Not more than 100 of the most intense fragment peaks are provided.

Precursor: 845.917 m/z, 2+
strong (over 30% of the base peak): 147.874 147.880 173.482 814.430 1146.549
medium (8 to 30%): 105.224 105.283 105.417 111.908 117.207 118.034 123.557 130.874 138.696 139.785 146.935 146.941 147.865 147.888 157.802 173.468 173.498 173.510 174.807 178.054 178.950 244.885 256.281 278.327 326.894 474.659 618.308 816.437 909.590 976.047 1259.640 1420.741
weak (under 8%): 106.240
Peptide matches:
#1 TTGATITC(cam)APVPQSMR: fairly high
Elemental formula: C69H119N21O24S2
Calculated mass: 1689.8178 Da
Matched intensity: 14%
Bonds covered: 4 of 15
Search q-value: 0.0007
Protein: 3-isopropylmalate dehydratase small subunit (leuD, Q726X3)
Position in protein: 131-146
Organism: Nitratidesulfovibrio vulgaris
Neutral mass: 1689.819 Da
Order not shown by the fragments: T1-T5, T7-A9, P10-V11, P12-R16
Annotated peaks: 618.308 = y5, 814.430 = y7, 1146.549 = y10, 1259.640 = y11

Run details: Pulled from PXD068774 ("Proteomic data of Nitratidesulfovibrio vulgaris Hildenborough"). Organism of origin: Nitratidesulfovibrio vulgaris str. Hildenborough. Conditions of this sample: strain: Hildenborough DSM 644; material: whole cell pellet; treatment: no sulfamethoxazole; dose: 0 µM; medium: hydrogen, acetate, sulfate; time: day 31, late stationary phase; extract: tryptic digest of crude extract. Proteins were digested with trypsin. Instrument used: Orbitrap Fusion. Fragmentation used: HCD.